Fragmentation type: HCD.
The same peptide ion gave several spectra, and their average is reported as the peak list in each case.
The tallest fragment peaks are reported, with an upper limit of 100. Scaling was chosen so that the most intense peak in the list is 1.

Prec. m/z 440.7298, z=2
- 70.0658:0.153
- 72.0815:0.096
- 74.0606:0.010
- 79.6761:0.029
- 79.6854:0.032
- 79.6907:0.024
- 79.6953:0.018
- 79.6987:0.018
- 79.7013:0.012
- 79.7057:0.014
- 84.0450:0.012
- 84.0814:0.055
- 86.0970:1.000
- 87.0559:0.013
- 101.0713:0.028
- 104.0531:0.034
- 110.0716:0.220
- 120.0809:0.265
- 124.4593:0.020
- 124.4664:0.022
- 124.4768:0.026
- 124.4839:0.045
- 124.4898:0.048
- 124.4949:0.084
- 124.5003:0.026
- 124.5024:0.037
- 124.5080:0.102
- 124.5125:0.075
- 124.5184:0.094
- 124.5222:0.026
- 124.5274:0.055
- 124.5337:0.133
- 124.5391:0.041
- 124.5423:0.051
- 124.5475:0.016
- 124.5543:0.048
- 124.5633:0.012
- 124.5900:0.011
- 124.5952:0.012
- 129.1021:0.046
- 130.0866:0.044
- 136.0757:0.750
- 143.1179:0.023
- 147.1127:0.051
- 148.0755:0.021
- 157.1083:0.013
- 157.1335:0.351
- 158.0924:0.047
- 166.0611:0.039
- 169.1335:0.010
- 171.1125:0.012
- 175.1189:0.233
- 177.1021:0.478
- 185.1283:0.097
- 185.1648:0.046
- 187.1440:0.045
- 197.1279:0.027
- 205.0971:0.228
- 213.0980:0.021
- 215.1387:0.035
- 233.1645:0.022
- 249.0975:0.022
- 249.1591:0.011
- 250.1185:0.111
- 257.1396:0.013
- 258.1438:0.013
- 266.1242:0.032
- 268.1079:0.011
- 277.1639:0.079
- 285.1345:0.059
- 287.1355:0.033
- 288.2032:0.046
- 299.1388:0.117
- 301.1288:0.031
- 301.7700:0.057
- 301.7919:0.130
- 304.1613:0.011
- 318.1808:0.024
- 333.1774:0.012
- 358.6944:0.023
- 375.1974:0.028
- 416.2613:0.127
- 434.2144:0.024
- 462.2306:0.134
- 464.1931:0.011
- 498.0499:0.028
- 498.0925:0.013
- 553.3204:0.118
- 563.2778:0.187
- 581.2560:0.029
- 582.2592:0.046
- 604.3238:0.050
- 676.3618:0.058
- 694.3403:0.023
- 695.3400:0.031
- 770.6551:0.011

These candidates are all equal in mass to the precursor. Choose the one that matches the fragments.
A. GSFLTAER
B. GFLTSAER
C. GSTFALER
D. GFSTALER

B

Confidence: 0.99
Peak assignments: 175.1189 y1+, 304.1613 y2+, 375.1974 y3+, 462.2306 y4+, 563.2778 y5+, 676.3618 y6+, 205.0971 b2+, 318.1808 b3+, 157.1083 y1-H2O+, 158.0924 y1-NH3+, 287.1355 y2-NH3+, 177.1021 a2+, 74.0606 imm(T), 84.0450 imm(E-H2O), 86.0970 imm(L/I), 120.0809 imm(F)